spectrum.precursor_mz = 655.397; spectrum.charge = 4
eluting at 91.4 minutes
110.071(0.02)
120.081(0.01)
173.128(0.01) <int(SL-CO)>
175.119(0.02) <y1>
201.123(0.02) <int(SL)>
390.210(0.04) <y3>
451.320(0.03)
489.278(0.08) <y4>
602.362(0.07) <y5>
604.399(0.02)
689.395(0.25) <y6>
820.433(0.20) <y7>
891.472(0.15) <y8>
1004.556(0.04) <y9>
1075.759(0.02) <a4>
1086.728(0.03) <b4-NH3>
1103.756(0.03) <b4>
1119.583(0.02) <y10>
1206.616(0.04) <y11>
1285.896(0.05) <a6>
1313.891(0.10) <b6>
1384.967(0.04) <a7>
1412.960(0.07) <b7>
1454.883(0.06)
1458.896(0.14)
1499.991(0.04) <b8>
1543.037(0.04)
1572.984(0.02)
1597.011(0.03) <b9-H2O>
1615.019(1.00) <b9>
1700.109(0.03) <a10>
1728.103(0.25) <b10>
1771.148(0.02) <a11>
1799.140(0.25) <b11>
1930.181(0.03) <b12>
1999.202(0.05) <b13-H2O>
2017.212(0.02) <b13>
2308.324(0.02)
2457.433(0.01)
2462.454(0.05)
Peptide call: [TMTpro]-RK[TMTpro]PIPLVSDLAMSLVQSR
How sure: near certain
Next best: -
Theoretical neutral mass: 2617.5599 Da
Share of listed intensity explained: 88%
Bond coverage: 12 of 17
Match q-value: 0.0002
Protein: Protein unc-13 homolog A (Unc13a, Q62768)
Position in protein: 510-527
Measured neutral mass: 2617.559 Da
Order not shown by the fragments: R1-I4, P5-L6, Q16-S17

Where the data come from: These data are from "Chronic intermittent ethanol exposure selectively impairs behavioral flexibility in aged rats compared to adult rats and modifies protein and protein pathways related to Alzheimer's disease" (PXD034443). Species of origin: Rattus norvegicus. Sample details: material: hippocampus; time: young adult (8 weeks old at start); tmt mix: ethanol gavage and water gavage rats; fraction: 6. Digestion was done with trypsin. The instrument used was Q Exactive HF.